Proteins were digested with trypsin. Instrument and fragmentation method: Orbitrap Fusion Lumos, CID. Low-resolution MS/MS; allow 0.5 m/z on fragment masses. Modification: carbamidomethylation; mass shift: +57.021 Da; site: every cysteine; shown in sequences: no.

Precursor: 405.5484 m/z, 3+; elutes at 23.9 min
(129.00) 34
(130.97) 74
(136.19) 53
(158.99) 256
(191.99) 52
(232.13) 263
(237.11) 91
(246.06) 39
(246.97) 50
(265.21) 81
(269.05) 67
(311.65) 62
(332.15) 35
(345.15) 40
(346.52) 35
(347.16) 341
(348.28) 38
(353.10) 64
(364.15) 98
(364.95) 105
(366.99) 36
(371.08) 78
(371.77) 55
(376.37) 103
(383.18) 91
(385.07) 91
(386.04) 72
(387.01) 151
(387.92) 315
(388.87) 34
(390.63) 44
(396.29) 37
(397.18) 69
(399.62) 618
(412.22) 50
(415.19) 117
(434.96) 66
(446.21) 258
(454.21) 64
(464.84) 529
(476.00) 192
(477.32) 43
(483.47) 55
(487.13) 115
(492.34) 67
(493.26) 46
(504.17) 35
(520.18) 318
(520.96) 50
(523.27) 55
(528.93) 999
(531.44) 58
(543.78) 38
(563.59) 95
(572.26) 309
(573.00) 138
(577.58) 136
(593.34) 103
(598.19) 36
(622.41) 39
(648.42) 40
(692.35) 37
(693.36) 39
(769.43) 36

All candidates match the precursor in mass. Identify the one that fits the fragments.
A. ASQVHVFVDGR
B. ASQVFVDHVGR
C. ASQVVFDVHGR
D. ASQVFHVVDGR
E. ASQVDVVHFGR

A, that is, ASQVHVFVDGR. Number of matched b and y ions: 20 for A, 9 for B, 9 for C, 14 for D and 9 for E.

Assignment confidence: 0.99
Ion assignments: {"158.99": "b2", "232.13": "y2", "311.65": "b6^2", "347.16": "y3", "376.37": "b7-H2O^2", "385.07": "b7^2", "399.62": "parent-H2O^3", "415.19": "y7^2", "446.21": "y4", "464.84": "y8^2", "492.34": "b9^2", "523.27": "b5", "528.93": "y9^2", "572.26": "y10^2", "593.34": "y5", "622.41": "b6", "692.35": "y6", "769.43": "b7"}